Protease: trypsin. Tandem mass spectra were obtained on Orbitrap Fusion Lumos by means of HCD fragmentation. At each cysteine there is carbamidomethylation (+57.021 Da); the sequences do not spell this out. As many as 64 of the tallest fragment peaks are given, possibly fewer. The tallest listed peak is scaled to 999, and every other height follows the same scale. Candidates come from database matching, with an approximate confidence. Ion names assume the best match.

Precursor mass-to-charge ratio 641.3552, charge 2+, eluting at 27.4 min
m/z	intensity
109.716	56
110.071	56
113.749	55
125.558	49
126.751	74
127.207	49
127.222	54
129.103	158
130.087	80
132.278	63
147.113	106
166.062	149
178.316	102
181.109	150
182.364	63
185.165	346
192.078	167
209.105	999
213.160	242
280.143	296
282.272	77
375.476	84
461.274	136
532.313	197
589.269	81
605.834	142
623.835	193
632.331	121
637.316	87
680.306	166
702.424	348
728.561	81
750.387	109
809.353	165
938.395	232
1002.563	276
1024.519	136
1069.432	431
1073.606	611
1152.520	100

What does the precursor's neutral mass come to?
Mass (neutral) 1280.696 Da, computed as (m/z − 1.00728) × 2.

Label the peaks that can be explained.
110.071 immonium H, 129.103 y1-H2O, 130.087 y1-NH3, 147.113 y1, 181.109 a2, 209.105 b2, 280.143 b3, 461.274 y4, 532.313 y5, 605.834 y12++, 637.316 b7, 702.424 y7, 750.387 b8, 1002.563 y10, 1073.606 y11

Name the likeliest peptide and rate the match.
{"AHASNVGIASNIK": "99%"}

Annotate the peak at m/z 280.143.
The peak at m/z 280.143 comes from b3, that is, the first 3 residues (AHA), charge 1+.

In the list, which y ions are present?
y1, y4, y5, y7, y10, y11 and y12.

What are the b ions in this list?
b2, b3, b7 and b8.